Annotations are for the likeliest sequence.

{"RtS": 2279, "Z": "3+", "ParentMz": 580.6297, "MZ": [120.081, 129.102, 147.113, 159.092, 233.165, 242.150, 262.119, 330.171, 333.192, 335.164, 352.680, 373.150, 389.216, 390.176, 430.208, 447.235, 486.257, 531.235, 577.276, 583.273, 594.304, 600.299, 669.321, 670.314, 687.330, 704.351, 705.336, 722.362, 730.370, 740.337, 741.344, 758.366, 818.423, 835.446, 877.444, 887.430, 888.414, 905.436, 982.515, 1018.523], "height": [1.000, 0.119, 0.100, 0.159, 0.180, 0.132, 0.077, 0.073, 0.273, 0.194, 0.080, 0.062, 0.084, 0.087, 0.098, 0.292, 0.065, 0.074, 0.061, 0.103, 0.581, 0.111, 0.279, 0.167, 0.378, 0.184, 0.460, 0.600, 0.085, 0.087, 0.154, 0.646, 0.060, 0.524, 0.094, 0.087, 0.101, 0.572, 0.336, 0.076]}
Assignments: 120.081 immonium F, 129.102 y1-H2O, 147.113 y1, 159.092 immonium W, 242.150 int. LQ, 262.119 int. FN, 333.192 y2, 335.164 b6-H2O^2+, 389.216 int. FLQ, 390.176 int. QFN, 430.208 y3-NH3, 447.235 y3, 486.257 b4, 577.276 y4-NH3, 583.273 b5-NH3, 594.304 y4, 600.299 b5, 669.321 b6-H2O, 687.330 b6, 704.351 b12^2+, 705.336 y5-NH3, 722.362 y5, 730.370 a7, 741.344 b7-NH3, 758.366 b7, 818.423 y6-NH3, 835.446 y6, 877.444 a8, 887.430 b8-H2O, 888.414 b8-NH3, 905.436 b8, 982.515 y7, 1018.523 b9
Sequence: KLDENSAFLQFNWK - confident, 99%
PTMs: none
Mass error: -0.3 ppm
Intensity explained: 92%
Cleavages seen: 10 of 13
From protein: Spectrin alpha chain, non-erythrocytic 1 (SPTAN1, Q13813)
Position in protein: 1971-1984
Taxon: Homo sapiens
Order taken from the database: K1-E4

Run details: Material from Homo sapiens was analysed. Sample details: run type: fraction series; strain: Hep3B; material: cells; health: hepatocellular carcinoma; method: Q Exactive, data-dependent LC-MS/MS; fraction: fraction 13. Precursors were fragmented using HCD.